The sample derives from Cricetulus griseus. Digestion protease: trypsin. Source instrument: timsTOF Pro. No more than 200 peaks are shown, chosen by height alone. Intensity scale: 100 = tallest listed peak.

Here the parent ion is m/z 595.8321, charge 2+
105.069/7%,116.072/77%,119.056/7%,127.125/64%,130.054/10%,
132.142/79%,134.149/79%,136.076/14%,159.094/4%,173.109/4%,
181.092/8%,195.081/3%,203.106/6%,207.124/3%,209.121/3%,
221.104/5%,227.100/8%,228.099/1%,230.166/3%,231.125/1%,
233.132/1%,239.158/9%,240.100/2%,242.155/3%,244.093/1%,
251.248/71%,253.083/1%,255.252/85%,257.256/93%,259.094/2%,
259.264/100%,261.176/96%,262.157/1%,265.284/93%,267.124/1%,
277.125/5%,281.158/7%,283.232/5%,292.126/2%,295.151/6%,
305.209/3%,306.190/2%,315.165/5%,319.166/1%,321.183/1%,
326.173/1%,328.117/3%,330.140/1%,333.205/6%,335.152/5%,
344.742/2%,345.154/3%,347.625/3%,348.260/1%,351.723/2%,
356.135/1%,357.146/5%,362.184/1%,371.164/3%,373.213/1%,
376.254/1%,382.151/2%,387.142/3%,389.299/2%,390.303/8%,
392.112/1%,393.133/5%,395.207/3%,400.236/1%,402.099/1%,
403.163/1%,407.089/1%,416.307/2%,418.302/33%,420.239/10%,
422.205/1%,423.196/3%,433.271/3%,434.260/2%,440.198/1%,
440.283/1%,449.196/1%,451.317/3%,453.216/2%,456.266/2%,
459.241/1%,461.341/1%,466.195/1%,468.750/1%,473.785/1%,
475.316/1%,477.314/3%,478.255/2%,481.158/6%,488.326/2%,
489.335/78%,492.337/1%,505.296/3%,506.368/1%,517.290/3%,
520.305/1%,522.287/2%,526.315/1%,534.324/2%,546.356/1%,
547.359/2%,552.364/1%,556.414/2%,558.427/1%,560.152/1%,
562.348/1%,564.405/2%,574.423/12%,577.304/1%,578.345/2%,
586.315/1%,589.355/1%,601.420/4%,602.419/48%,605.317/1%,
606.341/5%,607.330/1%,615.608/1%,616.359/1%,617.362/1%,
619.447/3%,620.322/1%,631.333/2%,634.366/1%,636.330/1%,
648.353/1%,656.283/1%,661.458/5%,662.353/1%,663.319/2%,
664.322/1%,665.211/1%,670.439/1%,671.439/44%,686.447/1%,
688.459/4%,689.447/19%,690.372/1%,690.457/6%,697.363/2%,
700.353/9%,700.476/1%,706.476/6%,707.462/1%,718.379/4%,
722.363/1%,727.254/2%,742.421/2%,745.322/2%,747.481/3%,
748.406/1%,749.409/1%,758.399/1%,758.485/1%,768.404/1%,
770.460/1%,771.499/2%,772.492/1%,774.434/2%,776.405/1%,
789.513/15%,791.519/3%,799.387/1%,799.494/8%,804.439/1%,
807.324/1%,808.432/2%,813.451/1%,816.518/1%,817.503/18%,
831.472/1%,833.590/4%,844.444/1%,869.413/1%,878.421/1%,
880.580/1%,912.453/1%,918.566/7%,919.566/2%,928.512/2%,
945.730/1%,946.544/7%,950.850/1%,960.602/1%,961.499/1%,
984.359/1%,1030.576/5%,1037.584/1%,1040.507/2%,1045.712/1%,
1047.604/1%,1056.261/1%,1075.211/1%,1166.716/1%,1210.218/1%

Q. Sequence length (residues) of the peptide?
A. Its length is 8 residues.

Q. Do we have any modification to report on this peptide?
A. Yes, record a TMTpro tag on the N-terminus.

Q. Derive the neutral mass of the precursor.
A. It is 1189.650 Da, since (m/z − 1.00728) × 2 gives that value.

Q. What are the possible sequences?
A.
- (tmtpro)-LALSQEEP (confident)

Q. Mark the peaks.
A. y1 at 116.072 | b1 at 418.302 | b2 at 489.335 | b3 at 602.419 | b4 at 689.447 | b5 at 817.503 | b6 at 946.544 | y2-H2O at 227.100 | b4-H2O at 671.439 | b5-H2O at 799.494 | a1 at 390.303 | a2 at 461.341 | a3 at 574.423 | a4 at 661.458 | a5 at 789.513 | reporter ion at 127.125 | reporter ion at 132.142 | reporter ion at 134.149

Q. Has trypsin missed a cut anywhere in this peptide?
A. No.

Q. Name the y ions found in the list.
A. y1.

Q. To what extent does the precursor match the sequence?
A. The error is -1.6 ppm relative to the theoretical m/z of 595.8330.